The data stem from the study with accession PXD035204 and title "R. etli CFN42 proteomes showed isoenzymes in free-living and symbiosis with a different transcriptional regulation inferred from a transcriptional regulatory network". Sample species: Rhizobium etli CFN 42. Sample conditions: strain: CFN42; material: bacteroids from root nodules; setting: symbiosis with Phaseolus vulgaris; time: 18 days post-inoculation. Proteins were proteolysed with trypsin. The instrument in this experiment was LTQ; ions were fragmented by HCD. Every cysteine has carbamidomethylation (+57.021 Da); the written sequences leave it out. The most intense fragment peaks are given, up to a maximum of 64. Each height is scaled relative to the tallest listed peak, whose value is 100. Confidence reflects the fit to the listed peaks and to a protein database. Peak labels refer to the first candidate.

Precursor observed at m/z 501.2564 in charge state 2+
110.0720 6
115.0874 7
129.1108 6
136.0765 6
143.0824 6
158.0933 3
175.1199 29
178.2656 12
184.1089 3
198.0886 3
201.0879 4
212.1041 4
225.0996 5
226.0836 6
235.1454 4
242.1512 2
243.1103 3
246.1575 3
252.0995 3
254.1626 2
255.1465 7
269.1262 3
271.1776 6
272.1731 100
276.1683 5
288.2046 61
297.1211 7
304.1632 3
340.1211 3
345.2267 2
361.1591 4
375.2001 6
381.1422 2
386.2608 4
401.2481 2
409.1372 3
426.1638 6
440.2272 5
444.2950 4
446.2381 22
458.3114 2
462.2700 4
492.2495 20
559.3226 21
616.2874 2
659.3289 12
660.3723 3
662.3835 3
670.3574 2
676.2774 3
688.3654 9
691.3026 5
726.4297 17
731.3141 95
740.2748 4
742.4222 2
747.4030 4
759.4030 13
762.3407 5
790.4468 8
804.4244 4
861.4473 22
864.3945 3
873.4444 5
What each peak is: y1 = 175.1199 | y2 = 304.1632 | y3 = 375.2001 | y4 = 446.2381 | y5 = 559.3226 | y6 = 688.3654 | y7 = 759.4030 | y8 = 873.4444 | b2 = 243.1103 | y1-NH3 = 158.0933 | y6-H2O = 670.3574 | b2-H2O = 225.0996 | b2-NH3 = 226.0836 | b3-NH3 = 297.1211 | b4-NH3 = 426.1638 | prec-H2O++ = 492.2495
Peptide: QNAEIAAER
How sure: very high, 99%
Mods: none; Theoretical neutral mass: 1000.4938 Da; Intensity explained: 25%; Backbone bonds with an ion: 8 of 8; Protein: Oxidoreductase protein (ordL, Q2KCB5); Residues: 143-151; Residues whose order the peaks leave open: none